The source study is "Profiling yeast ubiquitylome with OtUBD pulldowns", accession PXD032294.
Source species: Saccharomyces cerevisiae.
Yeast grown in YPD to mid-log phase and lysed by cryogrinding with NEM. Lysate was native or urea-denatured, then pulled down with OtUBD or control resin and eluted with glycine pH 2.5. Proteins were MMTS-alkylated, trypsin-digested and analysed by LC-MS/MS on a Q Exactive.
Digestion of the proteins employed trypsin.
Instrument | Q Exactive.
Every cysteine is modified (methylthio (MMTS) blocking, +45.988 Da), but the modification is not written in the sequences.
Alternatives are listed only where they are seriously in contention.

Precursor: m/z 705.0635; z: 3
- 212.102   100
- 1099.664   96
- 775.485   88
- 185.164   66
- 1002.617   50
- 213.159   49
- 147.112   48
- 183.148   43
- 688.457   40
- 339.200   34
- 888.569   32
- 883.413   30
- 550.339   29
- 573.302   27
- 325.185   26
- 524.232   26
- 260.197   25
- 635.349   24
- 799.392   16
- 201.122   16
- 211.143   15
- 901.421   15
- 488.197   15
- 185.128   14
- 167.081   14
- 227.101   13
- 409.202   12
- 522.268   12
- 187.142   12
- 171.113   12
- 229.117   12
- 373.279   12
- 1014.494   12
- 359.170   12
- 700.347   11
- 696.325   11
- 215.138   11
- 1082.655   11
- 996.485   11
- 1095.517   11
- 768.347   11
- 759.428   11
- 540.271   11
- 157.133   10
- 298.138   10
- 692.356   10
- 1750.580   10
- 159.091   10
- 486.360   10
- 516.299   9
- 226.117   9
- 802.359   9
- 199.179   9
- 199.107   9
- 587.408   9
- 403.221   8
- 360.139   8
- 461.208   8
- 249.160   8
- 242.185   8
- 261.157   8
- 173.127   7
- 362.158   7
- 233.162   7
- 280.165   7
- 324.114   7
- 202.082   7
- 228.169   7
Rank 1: IVCPIQGGSLPNLSTTLILK
Probability correct: 0.99
Modified residues: only the fixed ones; Calculated monoisotopic mass: 2112.1687 Da; Precursor mass error: +0.0 ppm; Intensity explained: 70%; Bonds covered: 14 of 19; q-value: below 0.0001; Source protein: 5'-3' exoribonuclease 2 (RAT1, Q02792); Position in protein: 826-845; Taxon: Saccharomyces cerevisiae; Precursor neutral mass: 2112.169 Da
Matched peaks: 147.11 (y1), 173.13 (int. SL-CO), 183.15 (int. PI-CO), 185.16 (a2), 187.14 (y3²⁺), 201.12 (int. SL), 202.08 (int. GGS), 211.14 (int. PI), 212.10 (int. PN), 213.16 (b2), 215.14 (int. TL), 242.19 (y2-H2O), 260.20 (y2), 325.19 (int. LPN), 339.20 (int. PIQ), 360.14 (int. CPI), 362.16 (b3), 373.28 (y3), 486.36 (y4), 488.20 (int. CPIQ), 540.27 (int. PIQGGS), 550.34 (y10²⁺), 587.41 (y5), 688.46 (y6), 700.35 (b6), 775.49 (y7), 883.41 (b9-H2O), 888.57 (y8), 901.42 (b9), 996.49 (b10-H2O), 1002.62 (y9), 1014.49 (b10), 1099.66 (y10)